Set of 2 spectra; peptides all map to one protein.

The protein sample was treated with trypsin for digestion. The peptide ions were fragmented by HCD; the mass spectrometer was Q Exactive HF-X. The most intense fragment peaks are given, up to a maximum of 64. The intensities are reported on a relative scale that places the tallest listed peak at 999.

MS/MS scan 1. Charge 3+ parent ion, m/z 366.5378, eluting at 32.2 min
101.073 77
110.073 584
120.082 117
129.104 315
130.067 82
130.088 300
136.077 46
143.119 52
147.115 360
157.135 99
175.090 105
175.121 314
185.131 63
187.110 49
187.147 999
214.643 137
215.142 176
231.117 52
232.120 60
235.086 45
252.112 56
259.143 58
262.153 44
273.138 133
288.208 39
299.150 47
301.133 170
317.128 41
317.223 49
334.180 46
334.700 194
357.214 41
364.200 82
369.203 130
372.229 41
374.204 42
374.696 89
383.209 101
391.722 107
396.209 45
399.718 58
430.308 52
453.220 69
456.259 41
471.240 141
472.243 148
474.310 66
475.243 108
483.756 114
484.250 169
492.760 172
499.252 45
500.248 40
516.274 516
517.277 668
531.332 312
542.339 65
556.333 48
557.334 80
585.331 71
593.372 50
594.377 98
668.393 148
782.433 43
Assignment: LW(+15.99)NHGSVIR - 0.90
Fragment annotation:
110.073,imm(H)
175.121,y1
288.208,y2
334.700,y6^2
383.209,y7-17^2
391.722,y7^2
474.310,y4
483.756,y8-18^2
484.250,y8-17^2
492.760,y8^2
531.332,y5
668.393,y6
782.433,y7

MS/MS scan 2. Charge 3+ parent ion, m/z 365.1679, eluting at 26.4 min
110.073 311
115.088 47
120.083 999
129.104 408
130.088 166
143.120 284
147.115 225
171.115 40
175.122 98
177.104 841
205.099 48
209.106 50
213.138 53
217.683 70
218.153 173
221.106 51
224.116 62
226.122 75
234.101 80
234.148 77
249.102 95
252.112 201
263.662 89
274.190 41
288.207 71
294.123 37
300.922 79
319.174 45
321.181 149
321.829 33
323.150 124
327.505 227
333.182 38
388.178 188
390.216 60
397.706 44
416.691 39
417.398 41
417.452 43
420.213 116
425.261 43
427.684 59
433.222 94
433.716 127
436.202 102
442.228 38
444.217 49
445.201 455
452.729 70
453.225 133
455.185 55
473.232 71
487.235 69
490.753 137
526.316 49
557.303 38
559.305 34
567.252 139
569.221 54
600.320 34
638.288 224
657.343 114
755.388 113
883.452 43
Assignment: GFGGHAMDSSK - 0.99
Fragment annotation:
110.073,imm(H)
120.083,imm(F)
129.104,y1-18
130.088,y1-17
147.115,y1
177.104,a2
205.099,b2
209.106,internal HA
234.148,y2
252.112,internal GGH
321.181,y3
323.150,internal GGHA
388.178,y7^2
416.691,y8^2
445.201,y9^2
567.252,y5
638.288,y6

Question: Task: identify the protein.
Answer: Decarboxylating 6-phosphogluconate dehydrogenase (gnd, A0AB35G114, Leuconostoc gelidum).

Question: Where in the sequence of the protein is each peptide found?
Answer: LWNHGSVIR (210-218), GFGGHAMDSSK (292-302).

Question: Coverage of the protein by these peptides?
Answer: Coverage = 20/302 residues = 7%.